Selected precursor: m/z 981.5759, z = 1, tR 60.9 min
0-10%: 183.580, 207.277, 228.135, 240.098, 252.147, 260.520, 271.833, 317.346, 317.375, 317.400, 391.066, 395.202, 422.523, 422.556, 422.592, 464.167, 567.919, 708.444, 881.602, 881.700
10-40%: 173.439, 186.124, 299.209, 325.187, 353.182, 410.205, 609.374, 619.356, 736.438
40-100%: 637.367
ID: (pyro)-QQIGKVVQV
How sure: 0.99
Other possibilities: none found
Modified residues: cyclisation to pyroglutamate on the N-terminus | Elemental formula: C44H76N12O13 | Monoisotopic mass: 980.5655 Da | Matched intensity: 70% | Bonds covered: 5 of 8 | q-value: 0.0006 | Observed mass: 980.569 Da | Stretches of unproven order: Q1-Q2, K5-V6, Q8-V9
Labelled peaks:
int. GK: 186.124
y2-H2O: 228.135
b2: 240.098
int. IGK: 299.209
a3: 325.187
b3: 353.182
b4: 410.205
a6: 609.374
b6-H2O: 619.356
b6: 637.367
a7: 708.444
b7: 736.438

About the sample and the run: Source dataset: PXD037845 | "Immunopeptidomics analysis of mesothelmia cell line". Sample from Homo sapiens. Was there a digestion step? No, the peptides were measured without protease treatment. Spectra from Orbitrap Fusion.